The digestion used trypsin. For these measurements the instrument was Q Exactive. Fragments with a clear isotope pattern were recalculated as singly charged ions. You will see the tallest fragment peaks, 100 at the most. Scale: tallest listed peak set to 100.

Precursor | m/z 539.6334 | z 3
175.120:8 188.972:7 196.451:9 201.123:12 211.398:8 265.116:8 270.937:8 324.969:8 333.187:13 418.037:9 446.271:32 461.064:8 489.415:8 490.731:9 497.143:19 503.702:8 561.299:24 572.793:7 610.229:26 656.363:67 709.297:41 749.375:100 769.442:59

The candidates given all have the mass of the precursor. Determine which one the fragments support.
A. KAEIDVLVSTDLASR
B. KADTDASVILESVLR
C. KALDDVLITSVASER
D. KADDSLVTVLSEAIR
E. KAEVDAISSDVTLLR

The peptide is KAEIDVLVSTDLASR (A). Matches among the b and y ions: 7 for A, 1 for B, 3 for C, 1 for D and 1 for E.

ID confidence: 0.99
Labelled peaks: y1+ at 175.120 | y3+ at 333.187 | y4+ at 446.271 | y5+ at 561.299 | y7+ at 749.375 | b6+ at 656.363 | b7+ at 769.442